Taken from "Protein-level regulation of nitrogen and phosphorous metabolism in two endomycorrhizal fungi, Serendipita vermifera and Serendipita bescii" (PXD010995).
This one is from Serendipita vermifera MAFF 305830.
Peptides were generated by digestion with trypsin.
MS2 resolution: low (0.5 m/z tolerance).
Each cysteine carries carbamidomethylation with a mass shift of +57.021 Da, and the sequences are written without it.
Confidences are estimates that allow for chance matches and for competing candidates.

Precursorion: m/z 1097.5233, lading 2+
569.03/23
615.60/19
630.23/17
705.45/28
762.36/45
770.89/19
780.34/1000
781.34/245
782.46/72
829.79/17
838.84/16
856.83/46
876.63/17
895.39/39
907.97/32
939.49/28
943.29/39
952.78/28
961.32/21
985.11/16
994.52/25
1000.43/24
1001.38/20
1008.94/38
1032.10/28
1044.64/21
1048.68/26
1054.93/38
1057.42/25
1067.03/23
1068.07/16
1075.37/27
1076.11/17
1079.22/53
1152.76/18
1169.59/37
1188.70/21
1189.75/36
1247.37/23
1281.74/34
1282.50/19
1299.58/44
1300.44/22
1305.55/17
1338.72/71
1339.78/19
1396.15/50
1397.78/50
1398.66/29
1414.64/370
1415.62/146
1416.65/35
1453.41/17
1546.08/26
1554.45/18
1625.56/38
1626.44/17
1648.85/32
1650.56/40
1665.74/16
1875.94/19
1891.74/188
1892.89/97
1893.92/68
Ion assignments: 780.34 y7, 895.39 y8, 1338.72 y13, 1625.56 y16, 943.29 b9, 1000.43 b10, 1057.42 b11, 1299.58 b13, 1414.64 b14, 1648.85 b16, 1891.74 b19, 762.36 y7-18, 1169.59 b12-17, 1281.74 b13-18, 1397.78 b14-17, 781.34 y7 iso1, 1300.44 b13 iso1, 1339.78 y13 iso1, 1398.66 b14-17 iso1, 1415.62 b14 iso1, 1626.44 y16 iso1, 1892.89 b19 iso1
Possible sequences:
- LINIDATDSGGELDPHGADQR: high
PTMs: none
Error: +1.0 ppm
Share of listed intensity explained: 69%
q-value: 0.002
Termini: one end was not made by the enzyme